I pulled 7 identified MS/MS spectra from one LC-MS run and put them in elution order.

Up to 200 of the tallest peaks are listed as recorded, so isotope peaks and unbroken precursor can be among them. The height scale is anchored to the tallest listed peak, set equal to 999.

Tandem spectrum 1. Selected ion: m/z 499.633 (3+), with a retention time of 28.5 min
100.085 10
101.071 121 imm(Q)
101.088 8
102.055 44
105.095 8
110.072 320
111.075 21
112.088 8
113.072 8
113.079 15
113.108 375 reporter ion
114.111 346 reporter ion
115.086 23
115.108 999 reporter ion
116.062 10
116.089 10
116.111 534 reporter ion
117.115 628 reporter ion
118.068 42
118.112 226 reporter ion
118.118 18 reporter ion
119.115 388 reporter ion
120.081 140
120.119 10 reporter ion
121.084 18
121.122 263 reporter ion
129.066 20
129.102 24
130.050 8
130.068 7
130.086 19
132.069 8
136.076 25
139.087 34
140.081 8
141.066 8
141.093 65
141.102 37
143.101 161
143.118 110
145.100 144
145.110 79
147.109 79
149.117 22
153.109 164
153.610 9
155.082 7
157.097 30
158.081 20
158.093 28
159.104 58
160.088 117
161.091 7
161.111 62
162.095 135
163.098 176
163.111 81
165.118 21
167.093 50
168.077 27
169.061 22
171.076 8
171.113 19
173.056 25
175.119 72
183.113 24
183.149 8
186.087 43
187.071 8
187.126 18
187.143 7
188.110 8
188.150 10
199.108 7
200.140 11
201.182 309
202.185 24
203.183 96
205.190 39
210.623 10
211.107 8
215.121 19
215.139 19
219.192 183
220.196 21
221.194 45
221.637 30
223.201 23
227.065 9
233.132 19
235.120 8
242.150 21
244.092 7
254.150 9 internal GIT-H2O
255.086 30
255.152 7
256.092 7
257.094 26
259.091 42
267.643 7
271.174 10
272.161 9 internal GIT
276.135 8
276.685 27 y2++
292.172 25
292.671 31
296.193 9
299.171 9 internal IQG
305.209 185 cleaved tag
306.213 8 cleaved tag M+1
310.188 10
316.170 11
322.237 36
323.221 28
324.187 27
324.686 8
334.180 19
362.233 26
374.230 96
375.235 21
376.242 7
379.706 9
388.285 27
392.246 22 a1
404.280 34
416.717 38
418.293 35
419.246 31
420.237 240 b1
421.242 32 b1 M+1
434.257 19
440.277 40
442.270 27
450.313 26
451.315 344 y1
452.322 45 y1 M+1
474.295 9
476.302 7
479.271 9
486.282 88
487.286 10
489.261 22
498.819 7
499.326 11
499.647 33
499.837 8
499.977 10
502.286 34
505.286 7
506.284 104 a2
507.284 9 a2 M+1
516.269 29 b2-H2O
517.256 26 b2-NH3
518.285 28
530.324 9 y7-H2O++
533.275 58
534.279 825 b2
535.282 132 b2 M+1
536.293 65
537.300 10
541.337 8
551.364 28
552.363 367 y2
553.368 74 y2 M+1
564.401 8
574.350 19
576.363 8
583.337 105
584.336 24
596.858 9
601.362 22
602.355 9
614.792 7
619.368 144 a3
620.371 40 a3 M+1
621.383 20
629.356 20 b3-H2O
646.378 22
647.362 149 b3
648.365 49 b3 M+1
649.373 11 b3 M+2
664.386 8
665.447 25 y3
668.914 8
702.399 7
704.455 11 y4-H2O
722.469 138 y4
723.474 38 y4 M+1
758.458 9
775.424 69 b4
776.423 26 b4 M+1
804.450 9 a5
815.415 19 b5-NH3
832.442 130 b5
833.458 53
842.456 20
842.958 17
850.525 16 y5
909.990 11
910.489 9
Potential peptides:
1. [+304.2054]-DNIQGITK[+304.2054] | 99%
Molecular formula: C51[13C]14H113N17[15N]2O20
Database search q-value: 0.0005

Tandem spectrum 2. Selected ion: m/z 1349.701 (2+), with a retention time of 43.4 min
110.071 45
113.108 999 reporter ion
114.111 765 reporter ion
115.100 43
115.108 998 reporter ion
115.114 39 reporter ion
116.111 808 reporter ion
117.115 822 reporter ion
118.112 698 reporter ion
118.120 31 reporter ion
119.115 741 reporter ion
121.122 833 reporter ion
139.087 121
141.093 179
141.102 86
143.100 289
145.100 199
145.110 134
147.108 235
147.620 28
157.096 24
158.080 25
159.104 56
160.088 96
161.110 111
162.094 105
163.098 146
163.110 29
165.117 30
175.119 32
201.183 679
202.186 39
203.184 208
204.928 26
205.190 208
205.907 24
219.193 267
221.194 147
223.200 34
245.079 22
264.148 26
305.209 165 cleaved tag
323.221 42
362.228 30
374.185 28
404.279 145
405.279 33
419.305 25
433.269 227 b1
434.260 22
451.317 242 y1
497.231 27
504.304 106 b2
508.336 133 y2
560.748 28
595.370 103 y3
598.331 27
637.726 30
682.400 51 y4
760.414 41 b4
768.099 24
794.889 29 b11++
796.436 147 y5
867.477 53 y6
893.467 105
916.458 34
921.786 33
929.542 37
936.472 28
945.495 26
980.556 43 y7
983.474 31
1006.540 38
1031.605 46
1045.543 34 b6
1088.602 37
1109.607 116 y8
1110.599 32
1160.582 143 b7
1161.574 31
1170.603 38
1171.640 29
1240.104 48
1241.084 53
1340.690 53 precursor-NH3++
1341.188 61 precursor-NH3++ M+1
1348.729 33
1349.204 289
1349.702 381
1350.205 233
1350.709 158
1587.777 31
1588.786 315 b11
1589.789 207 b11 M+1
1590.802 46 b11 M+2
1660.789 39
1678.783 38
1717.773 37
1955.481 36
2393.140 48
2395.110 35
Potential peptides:
1. [+304.2054]-QAQQERDELADEIANSSGK[+304.2054] picked at isotope +1 | 99%
Molecular formula: C97[13C]14H185N33[15N]2O42
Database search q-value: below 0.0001
From protein: Myosin-9 (MYH9, P35579)

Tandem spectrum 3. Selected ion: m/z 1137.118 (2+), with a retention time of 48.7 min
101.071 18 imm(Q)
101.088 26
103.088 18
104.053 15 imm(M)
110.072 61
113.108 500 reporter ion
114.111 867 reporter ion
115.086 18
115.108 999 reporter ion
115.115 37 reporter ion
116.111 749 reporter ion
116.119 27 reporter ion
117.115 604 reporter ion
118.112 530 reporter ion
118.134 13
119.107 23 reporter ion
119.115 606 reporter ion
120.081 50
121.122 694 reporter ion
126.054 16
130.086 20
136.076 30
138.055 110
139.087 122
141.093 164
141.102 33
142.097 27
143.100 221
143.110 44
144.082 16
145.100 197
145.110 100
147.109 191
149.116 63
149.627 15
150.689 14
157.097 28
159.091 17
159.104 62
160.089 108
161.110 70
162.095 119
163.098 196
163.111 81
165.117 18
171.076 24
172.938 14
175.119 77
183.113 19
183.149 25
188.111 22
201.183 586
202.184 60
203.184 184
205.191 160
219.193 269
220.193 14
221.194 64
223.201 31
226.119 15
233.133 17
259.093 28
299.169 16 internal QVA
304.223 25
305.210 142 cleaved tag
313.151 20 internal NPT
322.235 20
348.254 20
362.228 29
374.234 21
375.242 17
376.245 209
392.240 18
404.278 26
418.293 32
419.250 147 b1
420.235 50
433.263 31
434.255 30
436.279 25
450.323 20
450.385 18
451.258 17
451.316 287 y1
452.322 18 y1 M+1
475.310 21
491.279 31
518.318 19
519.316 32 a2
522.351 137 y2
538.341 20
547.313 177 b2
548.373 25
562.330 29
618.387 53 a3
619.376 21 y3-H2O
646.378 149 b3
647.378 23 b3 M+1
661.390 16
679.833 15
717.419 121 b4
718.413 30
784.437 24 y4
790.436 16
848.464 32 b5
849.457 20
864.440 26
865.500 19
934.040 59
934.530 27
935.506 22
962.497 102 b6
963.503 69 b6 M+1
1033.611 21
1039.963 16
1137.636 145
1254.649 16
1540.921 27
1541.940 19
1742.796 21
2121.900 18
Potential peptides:
1. [+304.2054]-NQVAMNPTNTIFDAK[+304.2054] picked at isotope +1 | 98%
Molecular formula: C85[13C]14H162N26[15N]2O30S
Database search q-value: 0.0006
From protein: Heat shock-related 70 kDa protein 2 (HSPA2, P54652)

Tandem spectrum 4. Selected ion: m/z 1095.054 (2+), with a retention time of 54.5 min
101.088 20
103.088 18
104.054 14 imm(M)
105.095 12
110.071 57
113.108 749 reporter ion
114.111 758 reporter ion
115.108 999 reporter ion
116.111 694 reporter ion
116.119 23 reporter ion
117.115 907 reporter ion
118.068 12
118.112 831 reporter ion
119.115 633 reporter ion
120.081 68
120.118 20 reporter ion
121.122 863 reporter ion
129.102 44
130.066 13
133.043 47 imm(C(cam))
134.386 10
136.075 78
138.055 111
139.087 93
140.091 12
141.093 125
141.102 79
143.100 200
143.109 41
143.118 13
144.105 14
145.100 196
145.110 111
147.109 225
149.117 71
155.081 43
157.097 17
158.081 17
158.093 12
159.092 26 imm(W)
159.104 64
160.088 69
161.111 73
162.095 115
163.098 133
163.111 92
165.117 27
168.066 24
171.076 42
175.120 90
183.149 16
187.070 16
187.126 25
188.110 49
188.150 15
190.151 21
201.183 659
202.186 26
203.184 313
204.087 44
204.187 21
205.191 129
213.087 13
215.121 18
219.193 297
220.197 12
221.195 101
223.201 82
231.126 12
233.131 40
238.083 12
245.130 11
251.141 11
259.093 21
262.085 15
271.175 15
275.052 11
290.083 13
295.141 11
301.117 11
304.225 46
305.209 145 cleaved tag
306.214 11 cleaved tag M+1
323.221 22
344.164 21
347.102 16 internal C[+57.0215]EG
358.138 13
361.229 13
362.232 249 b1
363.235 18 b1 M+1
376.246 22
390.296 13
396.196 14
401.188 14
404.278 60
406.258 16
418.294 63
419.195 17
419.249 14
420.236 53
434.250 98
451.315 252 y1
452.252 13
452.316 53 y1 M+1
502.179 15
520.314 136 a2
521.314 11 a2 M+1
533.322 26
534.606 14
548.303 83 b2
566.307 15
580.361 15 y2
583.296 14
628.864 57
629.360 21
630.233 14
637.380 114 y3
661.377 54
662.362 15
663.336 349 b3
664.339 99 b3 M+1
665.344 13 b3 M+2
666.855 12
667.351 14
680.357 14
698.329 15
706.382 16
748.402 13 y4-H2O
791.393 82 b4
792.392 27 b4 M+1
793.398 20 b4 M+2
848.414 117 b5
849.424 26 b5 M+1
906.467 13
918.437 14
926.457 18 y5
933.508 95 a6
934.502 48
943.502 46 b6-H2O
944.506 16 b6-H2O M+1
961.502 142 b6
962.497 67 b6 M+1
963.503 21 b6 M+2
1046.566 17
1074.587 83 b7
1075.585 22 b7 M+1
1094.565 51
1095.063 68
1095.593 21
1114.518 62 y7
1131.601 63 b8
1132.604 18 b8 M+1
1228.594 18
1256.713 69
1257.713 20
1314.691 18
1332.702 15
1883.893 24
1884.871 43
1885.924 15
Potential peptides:
1. [+304.2054]-GWDQGLLGMC[+57.0215]EGEK[+304.2054] picked at isotope +1 | 99%
Molecular formula: C80[13C]14H150N24[15N]2O29S2
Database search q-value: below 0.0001
From protein: Peptidyl-prolyl cis-trans isomerase FKBP2 (FKBP2, P26885)

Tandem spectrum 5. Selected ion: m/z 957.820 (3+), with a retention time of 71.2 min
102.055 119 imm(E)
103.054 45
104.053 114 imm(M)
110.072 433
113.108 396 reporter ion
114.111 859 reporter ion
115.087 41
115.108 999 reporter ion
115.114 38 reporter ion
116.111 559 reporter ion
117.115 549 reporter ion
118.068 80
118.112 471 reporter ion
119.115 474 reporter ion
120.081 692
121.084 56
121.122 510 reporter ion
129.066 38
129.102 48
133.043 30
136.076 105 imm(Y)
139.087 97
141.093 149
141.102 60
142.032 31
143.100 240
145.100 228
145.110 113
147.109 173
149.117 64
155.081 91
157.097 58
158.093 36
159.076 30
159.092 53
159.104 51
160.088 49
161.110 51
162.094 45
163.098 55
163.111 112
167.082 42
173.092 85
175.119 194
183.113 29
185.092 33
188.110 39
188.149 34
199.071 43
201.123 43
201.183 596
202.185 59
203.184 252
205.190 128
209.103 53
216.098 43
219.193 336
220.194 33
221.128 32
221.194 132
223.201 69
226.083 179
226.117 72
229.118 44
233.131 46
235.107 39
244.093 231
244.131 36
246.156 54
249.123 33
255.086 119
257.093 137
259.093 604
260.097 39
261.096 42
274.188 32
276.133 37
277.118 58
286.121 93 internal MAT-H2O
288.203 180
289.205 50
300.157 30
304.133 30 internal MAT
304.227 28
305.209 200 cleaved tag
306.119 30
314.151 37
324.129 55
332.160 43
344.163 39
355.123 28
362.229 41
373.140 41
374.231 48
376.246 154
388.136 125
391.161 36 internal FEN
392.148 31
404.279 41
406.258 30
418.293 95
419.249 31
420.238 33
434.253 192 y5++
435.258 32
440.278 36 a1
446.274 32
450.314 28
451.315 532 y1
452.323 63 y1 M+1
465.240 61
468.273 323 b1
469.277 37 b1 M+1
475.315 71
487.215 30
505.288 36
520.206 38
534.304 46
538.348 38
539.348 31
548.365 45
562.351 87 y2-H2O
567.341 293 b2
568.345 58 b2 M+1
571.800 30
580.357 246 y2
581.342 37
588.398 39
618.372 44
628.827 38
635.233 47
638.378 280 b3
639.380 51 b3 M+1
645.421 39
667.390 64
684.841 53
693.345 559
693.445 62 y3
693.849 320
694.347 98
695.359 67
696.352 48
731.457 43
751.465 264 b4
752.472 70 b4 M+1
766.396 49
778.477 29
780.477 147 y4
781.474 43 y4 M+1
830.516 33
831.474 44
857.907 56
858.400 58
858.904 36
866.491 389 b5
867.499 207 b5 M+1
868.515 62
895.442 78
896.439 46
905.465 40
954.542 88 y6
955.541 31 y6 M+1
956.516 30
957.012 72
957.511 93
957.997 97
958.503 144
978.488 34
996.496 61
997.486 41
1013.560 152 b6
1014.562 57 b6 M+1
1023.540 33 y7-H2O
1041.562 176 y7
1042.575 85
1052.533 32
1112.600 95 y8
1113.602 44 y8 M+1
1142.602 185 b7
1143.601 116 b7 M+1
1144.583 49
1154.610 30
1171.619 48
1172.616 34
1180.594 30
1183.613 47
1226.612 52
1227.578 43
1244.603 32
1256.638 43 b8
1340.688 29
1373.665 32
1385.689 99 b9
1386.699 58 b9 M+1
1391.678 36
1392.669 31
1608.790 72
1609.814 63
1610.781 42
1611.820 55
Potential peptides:
1. [+304.2054]-YVALDFENEMATAASSSSLEK[+304.2054] | 99%
Molecular formula: C111[13C]14H199N29[15N]2O43S
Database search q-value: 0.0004

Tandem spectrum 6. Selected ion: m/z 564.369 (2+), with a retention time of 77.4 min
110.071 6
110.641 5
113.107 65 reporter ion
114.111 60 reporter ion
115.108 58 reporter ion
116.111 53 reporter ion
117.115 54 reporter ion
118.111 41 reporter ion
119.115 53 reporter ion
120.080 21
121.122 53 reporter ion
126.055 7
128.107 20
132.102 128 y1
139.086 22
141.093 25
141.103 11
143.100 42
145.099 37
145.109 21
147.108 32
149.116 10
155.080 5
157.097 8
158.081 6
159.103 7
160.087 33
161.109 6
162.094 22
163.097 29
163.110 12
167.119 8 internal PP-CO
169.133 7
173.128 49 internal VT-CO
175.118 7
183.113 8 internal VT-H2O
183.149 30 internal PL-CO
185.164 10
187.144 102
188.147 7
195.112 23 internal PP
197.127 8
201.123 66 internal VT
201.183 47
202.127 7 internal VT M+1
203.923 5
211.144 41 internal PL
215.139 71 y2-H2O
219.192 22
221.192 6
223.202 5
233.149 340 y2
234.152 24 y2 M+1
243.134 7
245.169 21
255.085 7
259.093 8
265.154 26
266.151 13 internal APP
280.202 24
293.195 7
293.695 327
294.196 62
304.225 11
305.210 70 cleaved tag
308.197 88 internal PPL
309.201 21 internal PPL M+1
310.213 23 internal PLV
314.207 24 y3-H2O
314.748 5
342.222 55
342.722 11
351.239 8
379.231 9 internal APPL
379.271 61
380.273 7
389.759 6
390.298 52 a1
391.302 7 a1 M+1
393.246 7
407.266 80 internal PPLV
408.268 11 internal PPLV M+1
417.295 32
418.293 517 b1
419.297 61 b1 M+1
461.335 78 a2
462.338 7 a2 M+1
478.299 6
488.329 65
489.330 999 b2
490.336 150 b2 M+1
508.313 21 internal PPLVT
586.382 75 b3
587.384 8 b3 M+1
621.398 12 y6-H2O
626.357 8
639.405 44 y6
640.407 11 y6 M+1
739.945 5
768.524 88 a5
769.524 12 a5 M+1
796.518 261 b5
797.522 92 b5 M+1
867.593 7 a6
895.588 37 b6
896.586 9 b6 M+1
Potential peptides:
1. [+304.2054]-LAPPLVTL | 99%
Molecular formula: C47[13C]7H94N11[15N]O13
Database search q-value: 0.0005

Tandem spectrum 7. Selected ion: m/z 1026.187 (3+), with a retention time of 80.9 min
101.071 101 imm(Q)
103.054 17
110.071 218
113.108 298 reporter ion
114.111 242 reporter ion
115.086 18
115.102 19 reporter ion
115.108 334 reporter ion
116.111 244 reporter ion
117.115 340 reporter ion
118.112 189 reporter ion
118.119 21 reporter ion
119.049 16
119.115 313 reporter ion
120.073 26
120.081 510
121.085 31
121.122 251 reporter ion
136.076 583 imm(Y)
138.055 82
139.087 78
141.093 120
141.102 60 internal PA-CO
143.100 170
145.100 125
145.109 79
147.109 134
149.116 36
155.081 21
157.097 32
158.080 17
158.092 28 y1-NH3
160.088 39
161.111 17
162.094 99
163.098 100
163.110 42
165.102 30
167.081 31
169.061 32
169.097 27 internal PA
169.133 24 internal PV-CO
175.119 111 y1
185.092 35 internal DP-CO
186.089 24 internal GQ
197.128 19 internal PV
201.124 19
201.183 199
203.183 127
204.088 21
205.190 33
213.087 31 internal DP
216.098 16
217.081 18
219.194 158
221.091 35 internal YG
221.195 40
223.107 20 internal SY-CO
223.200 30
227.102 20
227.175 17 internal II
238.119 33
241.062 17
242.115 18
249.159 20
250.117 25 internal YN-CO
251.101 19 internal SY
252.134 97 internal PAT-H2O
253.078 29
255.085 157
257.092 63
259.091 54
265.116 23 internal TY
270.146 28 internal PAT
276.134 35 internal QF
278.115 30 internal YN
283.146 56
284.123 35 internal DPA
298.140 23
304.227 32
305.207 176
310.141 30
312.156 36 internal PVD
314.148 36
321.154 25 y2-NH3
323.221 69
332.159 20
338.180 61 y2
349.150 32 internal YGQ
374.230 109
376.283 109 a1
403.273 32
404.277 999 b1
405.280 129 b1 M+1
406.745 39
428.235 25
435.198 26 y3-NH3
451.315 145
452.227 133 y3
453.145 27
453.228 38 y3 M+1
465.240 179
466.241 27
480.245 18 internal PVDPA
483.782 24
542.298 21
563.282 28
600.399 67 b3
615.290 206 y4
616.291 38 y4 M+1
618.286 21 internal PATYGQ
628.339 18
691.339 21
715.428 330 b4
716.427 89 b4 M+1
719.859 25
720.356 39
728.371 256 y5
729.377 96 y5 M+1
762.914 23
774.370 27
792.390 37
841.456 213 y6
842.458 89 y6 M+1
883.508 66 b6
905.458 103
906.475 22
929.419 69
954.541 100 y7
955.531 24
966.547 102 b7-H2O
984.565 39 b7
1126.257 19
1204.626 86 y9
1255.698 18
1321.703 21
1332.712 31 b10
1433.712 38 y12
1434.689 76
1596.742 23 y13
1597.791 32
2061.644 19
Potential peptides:
1. [+304.2054]-VPVDPATYGQFYGGDSYIILYNYR picked at isotope +1 | 99%
Molecular formula: C138[13C]7H207N32[15N]O41
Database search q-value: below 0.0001

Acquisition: The sample material stems from Homo sapiens. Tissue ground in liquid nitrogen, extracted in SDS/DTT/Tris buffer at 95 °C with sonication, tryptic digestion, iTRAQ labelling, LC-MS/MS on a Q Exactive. Sample details: material: uterosacral ligament connective tissue. Proteolysis: trypsin. Instrument = Q Exactive.